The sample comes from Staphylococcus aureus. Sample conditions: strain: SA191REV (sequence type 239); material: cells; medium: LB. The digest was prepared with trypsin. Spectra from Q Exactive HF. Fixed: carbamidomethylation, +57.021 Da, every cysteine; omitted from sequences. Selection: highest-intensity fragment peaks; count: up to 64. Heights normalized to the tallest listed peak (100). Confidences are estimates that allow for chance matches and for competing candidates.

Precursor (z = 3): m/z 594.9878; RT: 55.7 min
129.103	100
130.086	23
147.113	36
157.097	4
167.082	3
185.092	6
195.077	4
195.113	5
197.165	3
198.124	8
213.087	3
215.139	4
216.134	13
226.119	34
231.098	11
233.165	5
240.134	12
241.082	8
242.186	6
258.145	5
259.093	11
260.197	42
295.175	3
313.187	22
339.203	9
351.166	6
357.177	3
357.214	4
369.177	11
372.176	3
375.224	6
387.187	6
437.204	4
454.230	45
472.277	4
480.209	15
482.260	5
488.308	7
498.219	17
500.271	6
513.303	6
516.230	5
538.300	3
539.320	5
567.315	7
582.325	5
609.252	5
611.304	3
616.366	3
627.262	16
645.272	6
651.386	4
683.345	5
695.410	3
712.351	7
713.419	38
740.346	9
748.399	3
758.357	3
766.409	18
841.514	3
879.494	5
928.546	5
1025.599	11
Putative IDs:
1) EEKEEIPSKPQIDIK, probability 99%
Mods: none; Calculated mass: 1781.9411 Da; Precursor error: +0.3 ppm; Matched intensity: 83%; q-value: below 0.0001; Protein's organism: Staphylococcus aureus; Neutral mass: 1781.942 Da
Annotation:
129.103	y1-H2O
130.086	y1-NH3
147.113	y1
185.092	b3-H2O(2+)
198.124	int(PQ-CO)
216.134	int(SK)
226.119	int(PQ)
231.098	a2
240.134	int(EK-H2O)
241.082	b2-H2O
242.186	y2-H2O
258.145	int(EK)
259.093	b2
260.197	y2
295.175	int(PSK-H2O)
313.187	int(PSK)
339.203	int(PQI)
357.177	int(QID)
357.214	y6(2+)
369.177	b3-H2O
372.176	int(EEI)
375.224	y3
387.187	b3
454.230	int(PQID)
488.308	y4
498.219	b4-H2O
500.271	int(KEEI)
513.303	y9(2+)
516.230	b4
538.300	int(PSKPQ)
567.315	int(PQIDI)
616.366	y5
627.262	b5-H2O
645.272	b5
651.386	int(PSKPQI)
695.410	y6-H2O
713.419	y6
740.346	b6-H2O
758.357	b6
841.514	y7
928.546	y8
1025.599	y9